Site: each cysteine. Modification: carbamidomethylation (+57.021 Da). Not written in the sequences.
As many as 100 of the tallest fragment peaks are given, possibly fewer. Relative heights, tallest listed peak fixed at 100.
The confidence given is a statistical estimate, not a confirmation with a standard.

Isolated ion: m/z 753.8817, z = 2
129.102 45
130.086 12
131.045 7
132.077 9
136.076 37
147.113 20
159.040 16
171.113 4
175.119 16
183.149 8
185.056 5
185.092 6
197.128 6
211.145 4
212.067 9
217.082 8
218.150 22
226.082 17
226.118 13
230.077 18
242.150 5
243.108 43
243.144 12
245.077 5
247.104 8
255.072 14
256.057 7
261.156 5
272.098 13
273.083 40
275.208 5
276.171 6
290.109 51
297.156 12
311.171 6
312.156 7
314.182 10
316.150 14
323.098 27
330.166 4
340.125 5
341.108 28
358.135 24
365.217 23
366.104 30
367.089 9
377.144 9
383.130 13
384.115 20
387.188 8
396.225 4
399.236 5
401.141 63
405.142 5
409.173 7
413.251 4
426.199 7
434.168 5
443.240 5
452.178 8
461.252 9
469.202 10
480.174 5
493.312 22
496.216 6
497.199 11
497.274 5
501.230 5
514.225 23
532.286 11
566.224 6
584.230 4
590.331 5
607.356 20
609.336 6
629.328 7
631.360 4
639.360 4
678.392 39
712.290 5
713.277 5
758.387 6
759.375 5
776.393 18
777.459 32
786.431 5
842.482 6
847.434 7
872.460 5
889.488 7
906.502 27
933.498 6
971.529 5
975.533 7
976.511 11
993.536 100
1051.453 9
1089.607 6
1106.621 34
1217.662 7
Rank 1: [+43.0058]-DNQLSEVANKFAK, 99%
PTMs: carbamylation on the N-terminus; Intensity explained: 58%; Bond coverage: 12 of 12; From protein: Nucleolar and coiled-body phosphoprotein 1 (NOLC1, Q14978); Location: 24-36; Precursor neutral mass: 1505.749 Da; Order not shown by the fragments: none
Labelled peaks:
147.113 → y1 +K
218.150 → y2 +A
365.217 → y3 +F
493.312 → y4 +K
607.356 → y5 +N
678.392 → y6 +A
777.459 → y7 +V
906.502 → y8 +E
993.536 → y9 +S
497.274 → y9(2+)
1106.621 → y10 +L
159.040 → b1 +[+43.0058]-D
273.083 → b2 +N
401.141 → b3 +Q
514.225 → b4 +L
129.102 → y1-H2O
130.086 → y1-NH3
590.331 → y5-NH3
975.533 → y9-H2O
976.511 → y9-NH3
255.072 → b2-H2O
256.057 → b2-NH3
383.130 → b3-H2O
384.115 → b3-NH3
496.216 → b4-H2O
497.199 → b4-NH3
584.230 → b5-NH3
712.290 → b6-H2O
713.277 → b6-NH3
131.045 → a1
171.113 → VA internal
217.082 → SE internal
242.150 → QL internal
243.108 → NQ internal
243.144 → NK internal
276.171 → KF internal
312.156 → LSE-H2O internal
314.182 → ANK internal
316.150 → SEV internal
330.166 → LSE internal
387.188 → SEVA internal
413.251 → VANK internal
461.252 → ANKF internal

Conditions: Taxon: Homo sapiens. Recorded for this sample: clinical group: histologically normal; time: fetal; material: ovary; extract: basic reversed-phase peptide fractionation; method: basic reversed-phase fractionation, LTQ Orbitrap Elite; fraction: 10. The peptides come from proteins digested with trypsin. The peptide ions were fragmented by HCD.